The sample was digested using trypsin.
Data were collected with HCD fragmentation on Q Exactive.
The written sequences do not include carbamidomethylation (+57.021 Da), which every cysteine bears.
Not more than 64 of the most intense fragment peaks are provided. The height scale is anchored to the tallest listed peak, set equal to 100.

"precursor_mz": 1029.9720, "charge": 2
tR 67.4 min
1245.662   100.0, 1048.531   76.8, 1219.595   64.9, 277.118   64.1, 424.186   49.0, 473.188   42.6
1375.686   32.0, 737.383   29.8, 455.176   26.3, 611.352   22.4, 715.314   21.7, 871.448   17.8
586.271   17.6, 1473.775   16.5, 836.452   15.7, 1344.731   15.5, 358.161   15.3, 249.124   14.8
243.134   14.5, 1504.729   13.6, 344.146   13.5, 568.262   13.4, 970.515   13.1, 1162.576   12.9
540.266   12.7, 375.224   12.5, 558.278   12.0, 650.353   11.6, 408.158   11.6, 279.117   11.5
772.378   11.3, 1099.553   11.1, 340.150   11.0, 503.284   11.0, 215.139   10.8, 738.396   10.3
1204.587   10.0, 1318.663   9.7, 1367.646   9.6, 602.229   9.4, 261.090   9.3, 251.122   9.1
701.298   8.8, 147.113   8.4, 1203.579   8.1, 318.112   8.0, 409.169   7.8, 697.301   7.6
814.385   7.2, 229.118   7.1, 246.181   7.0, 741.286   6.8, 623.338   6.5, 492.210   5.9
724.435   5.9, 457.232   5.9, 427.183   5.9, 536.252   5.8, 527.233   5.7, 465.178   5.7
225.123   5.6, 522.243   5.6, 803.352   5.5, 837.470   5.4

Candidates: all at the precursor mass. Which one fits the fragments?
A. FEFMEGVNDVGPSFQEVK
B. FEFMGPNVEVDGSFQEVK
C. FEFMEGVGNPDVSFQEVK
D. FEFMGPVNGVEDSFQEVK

C, sequence FEFMEGVGNPDVSFQEVK. Matched b and y ions by option: 13 for A, 9 for B, 16 for C and 9 for D.

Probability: 90%
Peak identities:
| m/z | ion |
|---|---|
| 147.113 | y1+ +K |
| 246.181 | y2+ +V |
| 375.224 | y3+ +E |
| 503.284 | y4+ +Q |
| 650.353 | y5+ +F |
| 737.383 | y6+ +S |
| 836.452 | y7+ +V |
| 1048.531 | y9+ +PD |
| 1162.576 | y10+ +N |
| 1219.595 | y11+ +G |
| 1318.663 | y12+ +V |
| 1375.686 | y13+ +G |
| 1504.729 | y14+ +E |
| 277.118 | b2+ +FE |
| 424.186 | b3+ +F |
| 741.286 | b6+ +MEG |
| 249.124 | a2+ |
| 229.118 | internal EV |
| 251.122 | internal FM-CO |
| 261.090 | internal ME |
| 279.117 | internal FM |
| 318.112 | internal MEG |
| 408.158 | internal EFM |
| 465.178 | internal FMEG |
| 492.210 | internal SFQE |